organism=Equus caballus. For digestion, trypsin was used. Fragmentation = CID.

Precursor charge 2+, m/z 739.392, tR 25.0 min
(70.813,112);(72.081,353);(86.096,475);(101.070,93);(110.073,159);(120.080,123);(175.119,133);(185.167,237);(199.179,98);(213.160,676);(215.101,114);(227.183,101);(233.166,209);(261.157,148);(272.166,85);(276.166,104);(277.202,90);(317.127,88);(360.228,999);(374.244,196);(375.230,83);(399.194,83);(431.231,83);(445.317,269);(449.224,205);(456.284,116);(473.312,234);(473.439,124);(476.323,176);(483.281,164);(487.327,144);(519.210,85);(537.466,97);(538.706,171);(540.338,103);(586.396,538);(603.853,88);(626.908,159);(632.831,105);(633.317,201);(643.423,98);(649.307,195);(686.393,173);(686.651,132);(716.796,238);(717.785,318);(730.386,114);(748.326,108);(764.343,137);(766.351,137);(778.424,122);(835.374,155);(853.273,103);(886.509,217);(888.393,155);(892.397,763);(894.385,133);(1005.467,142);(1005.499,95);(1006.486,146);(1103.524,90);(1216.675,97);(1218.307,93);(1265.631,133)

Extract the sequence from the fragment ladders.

With m/z 739.392 and charge 2+, the precursor has a neutral mass of 1476.769 Da.

Stepping through the y ions from the C-terminus, beginning from water plus a proton (19.018):
y1 175.119: +156.101 = R
y2 276.166: +101.047 = T
y3 375.230: +99.064 = V
y 649.307: +274.077 = a gap that fits C(+57.02) + N (order open)
y 764.343: +115.036 = D
y 835.374: +71.031 = A
y 892.397: +57.023 = G
y 1005.467: +113.070 = L/I
y 1265.631: +260.164 = a gap that fits F + L/I (order open)
From the last y ion up to MH+: 212.15 = a gap that fits L/I + V (order open)

Reading the b ions from the N-terminus, with a proton (1.007) as the start:
b2 213.160: +212.153 = a gap that fits L/I + V (order open)
b3 360.228: +147.068 = F
b4 473.312: +113.084 = L/I
b5 586.396: +113.084 = L/I
b6 643.423: +57.027 = G
b 886.509: +243.086 = a gap that fits D + Q, or E + N, or G + W (order open)

b 886.509 plus y 649.307 differs from the neutral mass plus two protons by 57.03 = G
b 886.509 plus y 375.230 differs from the neutral mass plus two protons by 217.05 = a gap that fits C(+57.02) + G (order open)

Result: <gap 212.153>FLLGADG<gap 217.05>VTR, incomplete where a mass is shown. Read L as L or I.

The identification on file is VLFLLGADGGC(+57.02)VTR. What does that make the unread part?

VL weighs 212.152, for the gap of 212.153.
GC(+57.02) weighs 217.052, for the gap of 217.05.
Calculated mass 1476.776 Da; observed 1476.769 Da.

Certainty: probable, 90%
Matched peaks:
immonium V: 72.081
immonium L/I: 86.096
immonium F: 120.080
y1: 175.119
a2: 185.167
b2: 213.160
y2: 276.166
internal GC(+57.02)V: 317.127
b3: 360.228
internal LFL: 374.244
y3: 375.230
a4: 445.317
b4: 473.312
internal LFLL: 487.327
b5: 586.396
y12^2: 633.317
b6: 643.423
y6: 649.307
prec-H2O^2: 730.386
y7: 764.343
y8: 835.374
b9: 886.509
y9: 892.397
y10: 1005.467
y12: 1265.631